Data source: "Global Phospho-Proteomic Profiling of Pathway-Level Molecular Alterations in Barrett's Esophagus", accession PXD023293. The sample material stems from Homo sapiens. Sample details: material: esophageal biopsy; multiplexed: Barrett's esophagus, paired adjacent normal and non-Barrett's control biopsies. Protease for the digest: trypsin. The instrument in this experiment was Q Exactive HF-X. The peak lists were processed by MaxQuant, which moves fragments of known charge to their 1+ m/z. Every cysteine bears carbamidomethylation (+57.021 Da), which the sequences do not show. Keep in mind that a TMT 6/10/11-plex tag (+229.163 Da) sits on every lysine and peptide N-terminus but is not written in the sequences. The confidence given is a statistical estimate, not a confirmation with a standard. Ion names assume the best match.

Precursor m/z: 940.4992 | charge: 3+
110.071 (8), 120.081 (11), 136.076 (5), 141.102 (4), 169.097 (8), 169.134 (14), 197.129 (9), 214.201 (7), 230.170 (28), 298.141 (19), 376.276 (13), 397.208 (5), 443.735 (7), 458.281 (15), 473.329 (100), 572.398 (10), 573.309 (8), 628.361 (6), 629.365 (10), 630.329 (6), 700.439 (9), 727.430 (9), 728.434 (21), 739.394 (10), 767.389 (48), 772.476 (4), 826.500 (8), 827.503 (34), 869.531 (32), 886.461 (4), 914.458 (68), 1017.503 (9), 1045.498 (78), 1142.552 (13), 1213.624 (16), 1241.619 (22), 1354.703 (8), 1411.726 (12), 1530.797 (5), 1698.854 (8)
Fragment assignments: 376.28 is y(1); 473.33 is y(2); 572.40 is y(3); 772.48 is y(5); 869.53 is y(6); 458.28 is b(2); 573.31 is b(3); 630.33 is b(4); 767.39 is b(5); 914.46 is b(6); 1045.50 is b(7); 1142.55 is b(8); 1241.62 is b(9); 1354.70 is b(10); 1411.73 is b(11); 1698.85 is b(14)-H2O; 739.39 is a(5); 886.46 is a(6); 1017.50 is a(7); 1213.62 is a(9); 141.10 is internal AP-CO; 169.10 is internal AP; 169.13 is internal PV-CO; 197.13 is internal PV; 298.14 is internal PAE; 397.21 is internal PAEV; 110.07 is immonium H; 120.08 is immonium F; 136.08 is immonium Y; 230.17 is cleaved tag
First choice: LN[Deamidated]DGHFMPVLGFGTYAPAEVPK
Match probability: 98%
Next best: none close
PTMs: deamidation on N2
Theoretical neutral mass: 2818.4770 Da
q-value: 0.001
Neutral mass: 2818.476 Da